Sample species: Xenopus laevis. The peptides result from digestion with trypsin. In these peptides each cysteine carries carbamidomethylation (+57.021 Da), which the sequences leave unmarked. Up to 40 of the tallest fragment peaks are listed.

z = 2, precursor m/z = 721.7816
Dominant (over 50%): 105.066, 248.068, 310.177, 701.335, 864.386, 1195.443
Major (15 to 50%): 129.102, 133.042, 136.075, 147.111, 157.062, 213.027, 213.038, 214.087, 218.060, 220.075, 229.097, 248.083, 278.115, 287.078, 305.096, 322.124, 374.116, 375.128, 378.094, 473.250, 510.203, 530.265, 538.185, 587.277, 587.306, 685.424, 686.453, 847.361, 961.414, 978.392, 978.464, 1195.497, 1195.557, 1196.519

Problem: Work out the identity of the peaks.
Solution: 310.177 is y2 | 701.335 is y6 | 248.068 is b2 | 864.386 is y7 | 278.115 is NY internal | 1195.497 is y10 | 136.075 is imm. Y | 587.277 is y5 | 978.464 is y8 | 1196.519 is y10 M+1 | 229.097 is NGG internal | 218.060 is CG internal | 473.250 is y3 | 220.075 is a2 | 147.111 is y1 | 305.096 is b3 | 133.042 is imm. C(cam) | 961.414 is y8-NH3 | 129.102 is y1-H2O | 287.078 is b3-H2O | 530.265 is y4 | 847.361 is y7-NH3 | 378.094 is CGC internal

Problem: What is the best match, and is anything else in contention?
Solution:
#1 SCGCNYNGGYYK (99%)